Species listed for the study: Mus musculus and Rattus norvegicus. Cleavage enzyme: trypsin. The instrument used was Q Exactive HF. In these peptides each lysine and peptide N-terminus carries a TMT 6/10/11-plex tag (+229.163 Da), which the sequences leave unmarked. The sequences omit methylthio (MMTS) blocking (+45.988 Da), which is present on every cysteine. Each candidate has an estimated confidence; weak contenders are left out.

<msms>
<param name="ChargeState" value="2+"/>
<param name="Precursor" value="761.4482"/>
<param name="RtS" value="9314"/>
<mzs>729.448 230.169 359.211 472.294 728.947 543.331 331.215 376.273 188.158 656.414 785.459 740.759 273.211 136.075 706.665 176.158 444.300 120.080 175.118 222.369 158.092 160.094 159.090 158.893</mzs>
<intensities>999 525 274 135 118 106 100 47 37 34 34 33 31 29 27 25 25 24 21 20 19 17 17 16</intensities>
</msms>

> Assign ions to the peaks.
376.273: y1 +K; 359.211: b1 +E; 472.294: b2 +L; 543.331: b3 +A; 656.414: b4 +L; 785.459: b5 +E; 331.215: a1; 444.300: a2; 729.448: precursor-CH4SO++; 230.169: intact tag

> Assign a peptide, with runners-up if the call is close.
ELALETLM[Oxidation]K [near certain]

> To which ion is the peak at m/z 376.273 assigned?
m/z 376.273: y1, the last residue (K), charge 1+.

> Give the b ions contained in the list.
b1, b2, b3, b4 and b5.